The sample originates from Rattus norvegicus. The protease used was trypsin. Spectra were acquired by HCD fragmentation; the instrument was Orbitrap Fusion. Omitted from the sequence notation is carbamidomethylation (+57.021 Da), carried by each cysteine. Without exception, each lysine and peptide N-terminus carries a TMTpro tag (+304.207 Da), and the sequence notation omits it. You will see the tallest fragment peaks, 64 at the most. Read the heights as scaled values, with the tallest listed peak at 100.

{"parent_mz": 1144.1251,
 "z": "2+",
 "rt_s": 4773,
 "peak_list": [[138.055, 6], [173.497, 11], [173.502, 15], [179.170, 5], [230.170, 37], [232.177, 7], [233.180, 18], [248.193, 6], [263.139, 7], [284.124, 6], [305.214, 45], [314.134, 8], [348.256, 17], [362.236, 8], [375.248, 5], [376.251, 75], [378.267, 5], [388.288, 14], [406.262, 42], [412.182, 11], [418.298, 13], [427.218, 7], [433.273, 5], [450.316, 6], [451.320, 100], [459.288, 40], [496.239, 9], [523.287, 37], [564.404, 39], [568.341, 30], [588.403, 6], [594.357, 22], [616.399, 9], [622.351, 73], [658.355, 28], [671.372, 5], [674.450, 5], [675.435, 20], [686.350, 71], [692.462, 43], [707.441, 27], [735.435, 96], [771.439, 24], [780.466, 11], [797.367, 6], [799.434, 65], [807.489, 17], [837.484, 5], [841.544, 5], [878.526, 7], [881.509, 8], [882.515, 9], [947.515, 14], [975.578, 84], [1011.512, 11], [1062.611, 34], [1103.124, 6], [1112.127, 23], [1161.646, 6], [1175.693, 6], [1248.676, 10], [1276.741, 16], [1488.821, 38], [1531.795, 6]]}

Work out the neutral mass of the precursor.
With 1.00728 as the proton mass, (m/z − 1.00728) × 2 = 2286.236 Da.

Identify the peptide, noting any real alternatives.
AM(+15.99)YLPDTLSPADQLK, almost certain

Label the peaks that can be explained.
451.320	y1
564.404	y2
692.462	y3
807.489	y4
878.526	y5
975.578	y6
1062.611	y7
1175.693	y8
1276.741	y9
1488.821	y11
376.251	b1
523.287	b2
686.350	b3
799.434	b4
1011.512	b6
674.450	y3-H2O
675.435	y3-NH3
459.288	b2-CH4SO
622.351	b3-CH4SO
735.435	b4-CH4SO
947.515	b6-CH4SO
1161.646	b8-CH4SO
1248.676	b9-CH4SO
1531.795	b12-CH4SO
348.256	a1
658.355	a3
771.439	a4
1112.127	parent-CH4SO++
284.124	internal PAD
314.134	internal PDT
412.182	internal PADQ
427.218	internal LPDT
305.214	whole tag

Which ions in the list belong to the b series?
b1, b2, b3, b4 and b6.

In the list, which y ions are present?
y1, y2, y3, y4, y5, y6, y7, y8, y9 and y11.

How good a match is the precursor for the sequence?
Taking 1144.1286 as the calculated m/z, the error equals -3.1 ppm.

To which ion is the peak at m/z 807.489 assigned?
mz=807.489; ion=y4; description=the last 4 residues (DQLK), charge 1+